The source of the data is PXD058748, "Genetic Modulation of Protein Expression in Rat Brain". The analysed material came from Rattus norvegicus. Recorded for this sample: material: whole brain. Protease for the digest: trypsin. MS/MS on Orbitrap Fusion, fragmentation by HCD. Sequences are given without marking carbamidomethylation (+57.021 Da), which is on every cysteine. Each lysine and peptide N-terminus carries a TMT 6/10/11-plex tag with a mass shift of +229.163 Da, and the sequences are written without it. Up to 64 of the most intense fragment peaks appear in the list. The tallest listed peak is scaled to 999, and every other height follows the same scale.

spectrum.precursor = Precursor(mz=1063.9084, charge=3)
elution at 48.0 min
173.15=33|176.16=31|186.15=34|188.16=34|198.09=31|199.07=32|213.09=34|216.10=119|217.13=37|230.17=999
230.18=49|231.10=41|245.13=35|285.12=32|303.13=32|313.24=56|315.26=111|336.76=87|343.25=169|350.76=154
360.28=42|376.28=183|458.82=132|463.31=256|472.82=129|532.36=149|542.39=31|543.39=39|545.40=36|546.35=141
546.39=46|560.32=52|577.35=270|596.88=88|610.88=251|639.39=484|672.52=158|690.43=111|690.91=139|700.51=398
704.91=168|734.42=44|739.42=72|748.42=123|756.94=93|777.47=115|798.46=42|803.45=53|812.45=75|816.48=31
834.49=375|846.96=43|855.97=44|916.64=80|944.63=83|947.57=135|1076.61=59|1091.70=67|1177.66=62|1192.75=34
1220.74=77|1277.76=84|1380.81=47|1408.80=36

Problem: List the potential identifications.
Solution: LKPFFEGMSQSSSQTEIGSLNSK (prob. 0.99)

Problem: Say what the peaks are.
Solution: internal-SQ-H2O (198.09); internal-TE-H2O (213.09); internal-SQ (216.10); internal-PF-CO (217.13); tag ion (230.17); internal-TE (231.10); internal-PF (245.13); internal-SQS-H2O (285.12); internal-SQS (303.13); a1 (315.26); b1 (343.25); b2++ (350.76); y1 (376.28); y2 (463.31); b4++ (472.82); b5++ (546.35); y3-NH3 (560.32); y3 (577.35); b6++ (610.88); b7++ (639.39); a2 (672.52); y4 (690.43); b2 (700.51); b8++ (704.91); b9-H2O++ (739.42); b9++ (748.42); y5 (777.47); b10-H2O++ (803.45); b10++ (812.45); y6-H2O (816.48); y6 (834.49); b11-H2O++ (846.96); b11++ (855.97); a4 (916.64); b4 (944.63); y7 (947.57); y8 (1076.61); b5 (1091.70); y9 (1177.66); a6 (1192.75); b6 (1220.74); b7 (1277.76); a8 (1380.81); b8 (1408.80)

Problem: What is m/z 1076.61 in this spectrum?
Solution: You are looking at y8 at m/z 1076.61, which corresponds to the last 8 residues (EIGSLNSK), charge 1+.

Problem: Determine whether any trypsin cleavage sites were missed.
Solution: No.